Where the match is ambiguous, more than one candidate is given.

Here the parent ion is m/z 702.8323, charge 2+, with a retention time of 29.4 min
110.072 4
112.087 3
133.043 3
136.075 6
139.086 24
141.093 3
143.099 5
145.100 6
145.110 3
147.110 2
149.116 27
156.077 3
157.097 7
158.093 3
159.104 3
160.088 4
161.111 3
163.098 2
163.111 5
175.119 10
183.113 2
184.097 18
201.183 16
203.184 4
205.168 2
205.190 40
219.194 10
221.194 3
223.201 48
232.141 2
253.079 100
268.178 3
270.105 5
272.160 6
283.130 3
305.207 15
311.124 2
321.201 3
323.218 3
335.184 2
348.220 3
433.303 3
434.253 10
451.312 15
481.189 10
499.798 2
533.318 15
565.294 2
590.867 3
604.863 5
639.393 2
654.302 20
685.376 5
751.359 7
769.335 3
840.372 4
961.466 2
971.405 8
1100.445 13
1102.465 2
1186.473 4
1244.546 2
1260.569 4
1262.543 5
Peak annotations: 175.119 [y1] | 232.141 [y2] | 654.302 [y5] | 769.335 [y6] | 840.372 [y7] | 971.405 [y8] | 434.253 [b1] | 565.294 [b2] | 751.359 [b4] | 158.093 [y1-NH3] | 112.087 [imm. R-NH3] | 133.043 [imm. C(cam)] | 136.075 [imm. Y]
Best hit: [iTRAQ8plex]-EMADYC[Carbamidomethyl]VGR [highly likely]
PTMs: an iTRAQ 8-plex tag on the N-terminus and carbamidomethylation on C6 | Matched intensity: 14% | Source protein: Spectrin alpha chain (C7M84_018870, A0A3R7LUE4) | Species: Penaeus vannamei

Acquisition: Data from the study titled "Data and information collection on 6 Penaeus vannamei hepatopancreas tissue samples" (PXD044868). Sample species: Penaeus vannamei. The sample: material: hepatopancreas; treatment: white spot syndrome virus infection; time: 12 h post infection. Proteins were subjected to digestion with trypsin. MS/MS acquired on Q Exactive HF.